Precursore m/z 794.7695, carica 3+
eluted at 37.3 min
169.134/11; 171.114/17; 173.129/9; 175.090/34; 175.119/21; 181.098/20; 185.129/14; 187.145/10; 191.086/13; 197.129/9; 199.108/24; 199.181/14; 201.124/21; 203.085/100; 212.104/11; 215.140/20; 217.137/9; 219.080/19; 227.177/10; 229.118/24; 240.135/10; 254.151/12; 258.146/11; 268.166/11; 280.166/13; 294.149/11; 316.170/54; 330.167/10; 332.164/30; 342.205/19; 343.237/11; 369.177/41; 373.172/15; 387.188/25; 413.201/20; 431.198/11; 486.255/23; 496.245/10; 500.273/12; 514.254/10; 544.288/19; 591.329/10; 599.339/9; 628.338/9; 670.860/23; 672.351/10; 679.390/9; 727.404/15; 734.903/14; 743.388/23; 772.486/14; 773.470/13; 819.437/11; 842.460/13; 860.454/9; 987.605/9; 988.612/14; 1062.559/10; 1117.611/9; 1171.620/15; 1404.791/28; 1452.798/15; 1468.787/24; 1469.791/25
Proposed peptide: MAIIDITGVPTVDTLVAQHLM[Oxidation]K, 90%
Formula: C105H180N26O32S2
Monoisotopic mass: 2381.2698 Da
Error: +7.1 ppm
Intensity explained: 44%
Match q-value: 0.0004
Source protein: Putative RsbT co-antagonist protein rsbRA (NITMOv2_2687, A0A0K2GE18)
Residues: 201-222
Neutral mass: 2381.287 Da
Residues whose order the peaks leave open: M1-A2, I4-V9, P10-V12, D13-L15, Q18-L20, M21-K22
Assignments:
- 175.090: a2
- 203.085: b2
- 240.135: int(TGV-H2O)
- 254.151: int(GVP)
- 258.146: int(TGV)
- 294.149: y2
- 316.170: b3
- 330.167: int(DIT)
- 342.205: int(IID)
- 343.237: y3-CH4SO
- 387.188: int(DITG)
- 514.254: int(PTVDT)
- 672.351: y5
- 679.390: y6-CH4SO
- 727.404: y20^3+
- 734.903: y13^2+
- 743.388: y6
- 842.460: y7
- 1117.611: y21-NH3^2+
- 1171.620: y10
- 1404.791: y13-CH4SO
- 1468.787: y13
- 1469.791: y13 13C

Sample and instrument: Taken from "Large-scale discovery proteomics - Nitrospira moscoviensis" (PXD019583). The sample analysed here came from Nitrospira moscoviensis. Sample details: strain: M-1; genome: NZ_CP011801.1; material: cells; medium: NOB mineral salts medium with nitrite; setting: membrane bioreactor, steady state; extract: membrane protein fraction (DDM solubilised). Proteolytic enzyme: trypsin. Mass spectrometer: Q Exactive.